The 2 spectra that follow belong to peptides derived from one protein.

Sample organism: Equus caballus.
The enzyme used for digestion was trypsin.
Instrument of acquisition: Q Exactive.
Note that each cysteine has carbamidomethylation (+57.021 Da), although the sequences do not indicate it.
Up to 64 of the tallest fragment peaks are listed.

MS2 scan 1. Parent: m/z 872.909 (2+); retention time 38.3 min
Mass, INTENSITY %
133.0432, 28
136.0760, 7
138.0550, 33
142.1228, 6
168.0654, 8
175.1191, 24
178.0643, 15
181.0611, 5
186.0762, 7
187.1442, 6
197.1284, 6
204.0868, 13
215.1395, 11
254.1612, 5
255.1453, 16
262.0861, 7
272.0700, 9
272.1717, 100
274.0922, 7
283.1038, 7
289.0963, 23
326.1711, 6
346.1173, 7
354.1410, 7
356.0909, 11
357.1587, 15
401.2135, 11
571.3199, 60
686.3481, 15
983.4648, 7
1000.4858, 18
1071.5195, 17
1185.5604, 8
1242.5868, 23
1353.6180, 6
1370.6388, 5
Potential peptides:
- LTCQGNAQWDGLEPR (prob. 99%)
What each peak is:
- 133.04: imm C(cam)
- 175.12: y1
- 187.14: a2
- 197.13: b2-H2O
- 215.14: b2
- 254.16: y2-H2O
- 255.15: y2-NH3
- 262.09: internal-TC
- 272.17: y2
- 289.10: internal-CQ
- 346.12: internal-CQG
- 357.16: b3-H2O
- 401.21: y3
- 571.32: y5
- 686.35: y6
- 983.46: y8-NH3
- 1000.49: y8
- 1071.52: y9
- 1185.56: y10
- 1242.59: y11
- 1353.62: y12-NH3
- 1370.64: y12

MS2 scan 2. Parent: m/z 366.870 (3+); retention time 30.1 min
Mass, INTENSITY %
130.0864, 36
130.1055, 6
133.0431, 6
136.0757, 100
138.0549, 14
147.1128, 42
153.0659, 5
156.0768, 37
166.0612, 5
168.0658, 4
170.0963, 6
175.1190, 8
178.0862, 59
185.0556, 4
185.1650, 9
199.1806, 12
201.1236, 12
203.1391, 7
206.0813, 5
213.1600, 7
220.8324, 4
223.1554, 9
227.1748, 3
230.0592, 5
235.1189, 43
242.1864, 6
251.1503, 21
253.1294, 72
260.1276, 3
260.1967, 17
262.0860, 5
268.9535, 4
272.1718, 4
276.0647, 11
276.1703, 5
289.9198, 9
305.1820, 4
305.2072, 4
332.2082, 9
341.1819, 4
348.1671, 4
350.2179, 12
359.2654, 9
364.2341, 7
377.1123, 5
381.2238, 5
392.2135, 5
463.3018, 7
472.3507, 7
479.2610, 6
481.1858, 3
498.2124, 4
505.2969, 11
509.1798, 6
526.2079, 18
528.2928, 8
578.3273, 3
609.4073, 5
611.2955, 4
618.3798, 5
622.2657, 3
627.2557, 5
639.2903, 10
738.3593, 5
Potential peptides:
- TCDIHIVIK (prob. 99%)
What each peak is:
- 130.09: y1-NH3
- 133.04: imm C(cam)
- 147.11: y1
- 242.19: y2-H2O
- 260.20: y2
- 262.09: b2
- 305.21: y5 2+
- 359.27: y3
- 377.11: b3
- 472.35: y4
- 609.41: y5
- 627.26: b5

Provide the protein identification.
Sushi, von Willebrand factor type A, EGF and pentraxin domain-containing protein 1 (SVEP1, F6Z058).